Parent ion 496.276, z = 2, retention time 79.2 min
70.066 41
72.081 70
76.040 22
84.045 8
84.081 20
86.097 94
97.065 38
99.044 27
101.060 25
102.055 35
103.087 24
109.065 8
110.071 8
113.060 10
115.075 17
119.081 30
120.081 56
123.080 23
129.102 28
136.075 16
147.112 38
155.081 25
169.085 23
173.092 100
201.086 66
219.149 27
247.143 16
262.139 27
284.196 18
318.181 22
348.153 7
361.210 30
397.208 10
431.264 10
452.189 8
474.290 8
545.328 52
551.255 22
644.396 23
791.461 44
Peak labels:
| m/z | ion |
|---|---|
| 147.112 | y_1 |
| 262.139 | y_2 |
| 361.210 | y_3 |
| 474.290 | y_4 |
| 545.328 | y_5 |
| 644.396 | y_6 |
| 791.461 | y_7 |
| 201.086 | b_2 |
| 348.153 | b_3 |
| 129.102 | y_1-H2O |
| 173.092 | a_2 |
| 219.149 | int. FV-CO |
| 247.143 | int. FV |
| 284.196 | int. VAL |
| 318.181 | int. FVA |
| 431.264 | int. FVAL |
| 72.081 | imm(V) |
| 84.045 | imm(E-H2O) |
| 84.081 | imm(K-NH3) |
| 86.097 | imm(L/I) |
| 102.055 | imm(E) |
| 120.081 | imm(F) |
Best match: AEFVALVDK
Probability: 0.99
Close rivals: nothing close
Modifications: none
Chemical formula: C46H74N10O14
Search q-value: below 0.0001
Taxon: Chlamydomonas reinhardtii
Neutral mass: 990.537 Da

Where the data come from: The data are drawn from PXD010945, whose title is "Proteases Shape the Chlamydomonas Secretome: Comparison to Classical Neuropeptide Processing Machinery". Sample source (organism): Chlamydomonas reinhardtii. The sample: material: soluble secretome of mating gametes; extract: SDS-PAGE gel slice, tryptic digest. Protease: trypsin. Instrument = Orbitrap Fusion.